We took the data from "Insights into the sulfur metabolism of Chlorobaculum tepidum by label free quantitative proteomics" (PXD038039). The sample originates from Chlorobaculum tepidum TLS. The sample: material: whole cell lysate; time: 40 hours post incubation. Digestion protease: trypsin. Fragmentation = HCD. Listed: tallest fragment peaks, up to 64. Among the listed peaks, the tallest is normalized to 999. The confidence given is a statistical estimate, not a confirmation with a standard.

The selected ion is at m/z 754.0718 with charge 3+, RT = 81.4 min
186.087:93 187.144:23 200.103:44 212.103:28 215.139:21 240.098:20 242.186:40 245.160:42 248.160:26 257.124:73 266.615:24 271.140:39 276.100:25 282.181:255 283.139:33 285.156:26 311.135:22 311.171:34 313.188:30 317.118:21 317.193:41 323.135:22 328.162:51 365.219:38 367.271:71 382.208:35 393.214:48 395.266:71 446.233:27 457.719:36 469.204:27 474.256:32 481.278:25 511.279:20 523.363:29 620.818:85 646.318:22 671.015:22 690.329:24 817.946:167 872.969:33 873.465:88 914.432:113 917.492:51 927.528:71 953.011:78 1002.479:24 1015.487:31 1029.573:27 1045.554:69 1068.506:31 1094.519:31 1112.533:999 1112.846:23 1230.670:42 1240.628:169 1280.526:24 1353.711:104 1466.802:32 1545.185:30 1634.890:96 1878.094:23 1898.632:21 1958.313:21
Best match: AVGQAAQPALLKPTPNQEEAAR - 99%
Monoisotopic mass: 2259.1971 Da; Mass error: -1.6 ppm; Share of listed intensity explained: 75%; Cleavages seen: 12 of 21; Organism: Chlorobaculum tepidum; Measured neutral mass: 2259.194 Da; Stretches of unproven order: A1-V2, G3-Q4, A6-Q7, P8-A9, P15-E18, A20-R22
Identified fragments: 186.09 int. GQ, 200.10 int. QA, 212.10 int. PN, 242.19 int. LK, 257.12 int. GQA, 271.14 int. QAA, 282.18 int. PAL, 285.16 int. VGQ, 317.19 y3, 328.16 int. GQAA, 395.27 int. PALL, 446.23 y4, 457.72 y8++, 469.20 int. PNQE, 523.36 int. PALLK, 620.82 y11++, 817.95 y15++, 872.97 y16-H2O++, 873.47 y16-NH3++, 914.43 y8, 917.49 y17++, 953.01 y18++, 1015.49 y9, 1045.55 y20++, 1094.52 y10-H2O, 1112.53 y10, 1240.63 y11, 1353.71 y12, 1466.80 y13, 1634.89 y15